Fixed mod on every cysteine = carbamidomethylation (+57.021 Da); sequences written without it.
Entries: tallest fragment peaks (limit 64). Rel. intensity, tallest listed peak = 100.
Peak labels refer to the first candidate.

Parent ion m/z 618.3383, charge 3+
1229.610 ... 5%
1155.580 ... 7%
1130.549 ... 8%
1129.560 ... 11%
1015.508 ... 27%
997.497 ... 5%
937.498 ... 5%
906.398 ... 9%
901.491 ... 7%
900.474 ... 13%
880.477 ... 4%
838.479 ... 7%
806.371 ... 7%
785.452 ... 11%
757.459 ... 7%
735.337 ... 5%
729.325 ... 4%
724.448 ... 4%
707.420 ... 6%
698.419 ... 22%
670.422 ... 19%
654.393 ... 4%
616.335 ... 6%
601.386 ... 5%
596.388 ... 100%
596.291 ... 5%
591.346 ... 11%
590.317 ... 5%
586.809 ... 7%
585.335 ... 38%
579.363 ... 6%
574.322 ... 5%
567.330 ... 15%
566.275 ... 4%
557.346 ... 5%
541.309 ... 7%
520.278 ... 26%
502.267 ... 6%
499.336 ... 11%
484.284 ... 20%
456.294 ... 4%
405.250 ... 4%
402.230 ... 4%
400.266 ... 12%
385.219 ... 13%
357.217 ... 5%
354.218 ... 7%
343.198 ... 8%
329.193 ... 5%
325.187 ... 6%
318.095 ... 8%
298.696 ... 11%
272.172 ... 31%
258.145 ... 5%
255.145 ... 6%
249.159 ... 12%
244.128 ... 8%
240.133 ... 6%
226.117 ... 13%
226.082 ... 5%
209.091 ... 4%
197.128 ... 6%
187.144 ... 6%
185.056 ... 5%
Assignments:
- 272.172: y2
- 400.266: y3
- 499.336: y4
- 596.388: y5
- 298.696: y5^2
- 724.448: y6
- 838.479: y7
- 1155.580: y10
- 385.219: b3
- 484.284: b4
- 585.335: b5
- 698.419: b6
- 785.452: b7
- 900.474: b8
- 1015.508: b9
- 1129.560: b10
- 255.145: y2-NH3
- 579.363: y5-NH3
- 707.420: y6-NH3
- 354.218: y6-NH3^2
- 567.330: b5-H2O
- 997.497: b9-H2O
- 456.294: a4
- 670.422: a6
- 757.459: a7
- 197.128: int PV
- 226.117: int QP
- 318.095: int SN[+0.9840]D
- 325.187: int QPV
Peptide matches:
- RVEVTISN[+0.9840]DNQPVKPR	99%
Elemental formula: C78H133N25O27
Precursor error: +6.9 ppm
Bond coverage: 12 of 15
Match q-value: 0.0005
Neutral mass: 1851.993 Da
Order not shown by the fragments: R1-E3, P15-R16

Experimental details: Enzymatic digestion was performed using trypsin. Which instrument and fragmentation? Q Exactive and HCD.